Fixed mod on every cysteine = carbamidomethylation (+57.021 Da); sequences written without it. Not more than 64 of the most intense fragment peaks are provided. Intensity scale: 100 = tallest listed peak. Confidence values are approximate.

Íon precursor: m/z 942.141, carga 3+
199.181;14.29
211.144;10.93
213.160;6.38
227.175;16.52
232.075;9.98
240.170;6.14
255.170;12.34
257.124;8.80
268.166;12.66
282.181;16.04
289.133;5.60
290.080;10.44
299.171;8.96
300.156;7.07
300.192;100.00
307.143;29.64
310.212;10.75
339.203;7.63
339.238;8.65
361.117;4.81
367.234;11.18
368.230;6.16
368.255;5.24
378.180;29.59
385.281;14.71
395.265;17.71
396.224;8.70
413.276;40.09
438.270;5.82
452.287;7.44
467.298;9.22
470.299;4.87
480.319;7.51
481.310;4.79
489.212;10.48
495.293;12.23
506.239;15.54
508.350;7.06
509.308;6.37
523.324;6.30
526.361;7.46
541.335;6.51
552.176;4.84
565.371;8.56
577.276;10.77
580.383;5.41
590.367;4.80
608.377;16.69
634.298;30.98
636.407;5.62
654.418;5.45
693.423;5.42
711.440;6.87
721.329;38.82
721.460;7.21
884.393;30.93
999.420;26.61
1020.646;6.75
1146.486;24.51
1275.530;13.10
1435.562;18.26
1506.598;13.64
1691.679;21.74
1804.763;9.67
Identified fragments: internal LI-CO (199.181); internal PI (211.144); internal VL (213.160); internal LI (227.175); internal AC (232.075); internal GQA (257.124); internal GPI (268.166); b3-H2O+ (282.181); y2-H2O+ (289.133); internal CE (290.080); internal IGQ (299.171); b3+ (300.192); y2+ (307.143); internal PIV (310.212); internal AGPI (339.203); internal ACE (361.117); internal GPIV (367.234); y3+ (378.180); a4+ (385.281); b4-H2O+ (395.265); b4+ (413.276); internal PIVIG (480.319); y4-NH3+ (489.212); y4+ (506.239); b5-H2O+ (508.350); b5+ (526.361); internal CEFD (552.176); b6-H2O+ (565.371); y5+ (577.276); internal PIVIGQ (608.377); y6+ (634.298); b7-H2O+ (636.407); b7+ (654.418); b8-H2O+ (693.423); b8+ (711.440); y7+ (721.329); y8+ (884.393); y9+ (999.420); b11+ (1020.646); y10+ (1146.486); y11+ (1275.530); y12+ (1435.562); y13+ (1506.598); y15+ (1691.679); y16+ (1804.763)
Ranked matches:
- SVLILGAGPIVIGQACEFDYSGAQACK (prob. 0.99)
Matched intensity: 84%
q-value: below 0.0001
Source protein: Carbamoyl phosphate synthase large chain (carB, B6END0)
Organism: Aliivibrio salmonicida
Precursor neutral mass: 2823.401 Da
Order not fixed by the main ion series: S1-L3, G6-A7, P9-V11, G13-Q14, C26-K27

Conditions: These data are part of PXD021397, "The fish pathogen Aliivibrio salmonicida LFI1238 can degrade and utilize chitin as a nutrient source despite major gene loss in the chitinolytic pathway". Species: Aliivibrio salmonicida LFI1238. Recorded for this sample: strain: LFI1238; medium: minimal medium with 1% beta-chitin as sole carbon source; time: mid-exponential phase. The proteins underwent trypsin digestion. Acquisition: HCD on Q Exactive.